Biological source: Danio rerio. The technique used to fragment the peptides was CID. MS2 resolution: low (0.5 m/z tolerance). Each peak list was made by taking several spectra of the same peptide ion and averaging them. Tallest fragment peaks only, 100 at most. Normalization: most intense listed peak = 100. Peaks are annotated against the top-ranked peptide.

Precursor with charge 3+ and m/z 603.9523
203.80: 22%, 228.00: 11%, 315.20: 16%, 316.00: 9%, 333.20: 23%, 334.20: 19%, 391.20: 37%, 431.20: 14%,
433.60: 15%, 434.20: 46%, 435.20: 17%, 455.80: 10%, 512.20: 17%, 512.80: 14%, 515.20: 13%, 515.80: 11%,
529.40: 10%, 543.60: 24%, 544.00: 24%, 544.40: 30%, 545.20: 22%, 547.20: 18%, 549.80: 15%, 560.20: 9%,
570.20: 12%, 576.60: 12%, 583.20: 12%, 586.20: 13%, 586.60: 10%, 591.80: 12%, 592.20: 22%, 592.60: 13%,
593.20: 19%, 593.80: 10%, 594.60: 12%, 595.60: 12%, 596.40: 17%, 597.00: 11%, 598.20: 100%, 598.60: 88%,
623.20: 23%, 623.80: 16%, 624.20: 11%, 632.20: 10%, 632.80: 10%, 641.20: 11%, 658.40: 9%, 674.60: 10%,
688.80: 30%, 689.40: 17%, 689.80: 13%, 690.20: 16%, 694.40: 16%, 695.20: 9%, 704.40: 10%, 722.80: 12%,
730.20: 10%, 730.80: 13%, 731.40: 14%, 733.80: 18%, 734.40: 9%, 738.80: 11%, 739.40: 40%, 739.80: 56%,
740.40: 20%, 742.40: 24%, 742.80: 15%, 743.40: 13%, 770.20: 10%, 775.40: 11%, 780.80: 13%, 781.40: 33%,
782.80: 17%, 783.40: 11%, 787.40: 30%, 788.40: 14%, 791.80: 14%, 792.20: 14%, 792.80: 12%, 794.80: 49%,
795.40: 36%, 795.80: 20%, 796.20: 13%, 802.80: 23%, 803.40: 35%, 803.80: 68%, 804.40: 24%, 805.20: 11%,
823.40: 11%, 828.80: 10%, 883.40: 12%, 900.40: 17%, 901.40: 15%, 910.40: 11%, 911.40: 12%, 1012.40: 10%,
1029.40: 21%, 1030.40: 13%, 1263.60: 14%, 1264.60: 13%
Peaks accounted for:
- y3 +EGK, 333.20
- y4 +T, 434.20
- y6 +M(+15.99)L, 694.40
- y7 +S, 781.40
- y7++, 391.20
- y8 +E, 910.40
- y8++, 455.80
- y13++, 742.40
- y14++ +V, 791.80
- b6, 658.40
- b7 +E, 787.40
- b8 +L, 900.40
- b9 +E, 1029.40
- b9++, 515.20
- b12++ +SM(+15.99)L, 688.80
- b13++ +T, 739.80
- b14++ +E, 803.80
- y3-H2O, 315.20
- b14-H2O++, 794.80
- b5-NH3 or y9++, 512.20
- y11++ or b6-NH3, 641.20
- b11 or y11-H2O, 1263.60
- p-H2O+++, 598.20
- y4 13C, 435.20
- b7 13C, 788.40
- b9 13C, 1030.40
Best match: LNVSDEELESM(+15.99)LTEGK
Posterior probability: 99%
Modifications: oxidation on M11; Formula: C74H124N18O32S; Calculated monoisotopic mass: 1808.8350 Da; Order not shown by the fragments: L1-N2, S4-E6, M11-L12, G15-K16